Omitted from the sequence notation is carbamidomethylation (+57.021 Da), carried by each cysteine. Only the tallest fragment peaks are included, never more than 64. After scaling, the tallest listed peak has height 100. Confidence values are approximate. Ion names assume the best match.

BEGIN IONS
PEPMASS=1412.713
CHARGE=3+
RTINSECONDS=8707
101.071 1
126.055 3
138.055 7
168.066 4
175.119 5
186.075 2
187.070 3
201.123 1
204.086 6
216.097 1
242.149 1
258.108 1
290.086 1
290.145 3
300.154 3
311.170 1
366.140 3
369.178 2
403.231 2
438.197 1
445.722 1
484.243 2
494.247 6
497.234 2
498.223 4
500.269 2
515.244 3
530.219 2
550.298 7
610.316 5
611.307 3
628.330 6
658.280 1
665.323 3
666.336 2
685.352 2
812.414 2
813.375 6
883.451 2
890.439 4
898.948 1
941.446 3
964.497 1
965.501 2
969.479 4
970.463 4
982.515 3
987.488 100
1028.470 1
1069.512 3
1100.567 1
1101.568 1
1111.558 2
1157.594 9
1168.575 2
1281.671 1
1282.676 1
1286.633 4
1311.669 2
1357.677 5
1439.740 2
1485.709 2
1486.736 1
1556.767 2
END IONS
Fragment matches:
175.119: y1 +R
290.145: y2 +D
403.231: y3 +L
550.298: y4 +F
665.323: y5 +D
890.439: y7 +PQ
445.722: y7^2
987.488: y8 +P
494.247: y8^2
1100.567: y9 +L
1157.594: y10 +G
1286.633: y11 +E
1357.677: y12 +A
1556.767: y14 +AQ
216.097: b2 +QS
515.244: b5 +LGE
628.330: b6 +L
883.451: b9 +PGT
982.515: b10 +V
1111.558: b11 +E
1311.669: b13 +SL
1439.740: b14 +Q
969.479: y8-H2O
970.463: y8-NH3
311.170: b3-H2O
369.178: b4-NH3
497.234: b5-H2O
498.223: b5-NH3
610.316: b6-H2O
611.307: b6-NH3
964.497: b10-H2O
965.501: b10-NH3
101.071: a1
187.070: int(GE)
201.123: int(SL)
242.149: int(LQ)
258.108: int(QE)
300.154: int(LGE)
438.197: int(PPQD)
484.243: int(PGTVE)
1101.568: y9+i
Best candidate: QSLGELPGTVESLQEQVLSLLSQDQAQAEGLPPQDFLDR
Estimated probability: 99%
Other possibilities: -
Modifications: none
Share of listed intensity explained: 79%
Cleavages seen: 20 of 38
From protein: Cytoskeleton-associated protein 4 (Ckap4, Q8BMK4)
Species: Mus musculus
Measured neutral mass: 4235.117 Da

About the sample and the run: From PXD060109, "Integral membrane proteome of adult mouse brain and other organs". Organism(s): Mus musculus. Peptides were generated by digestion with trypsin.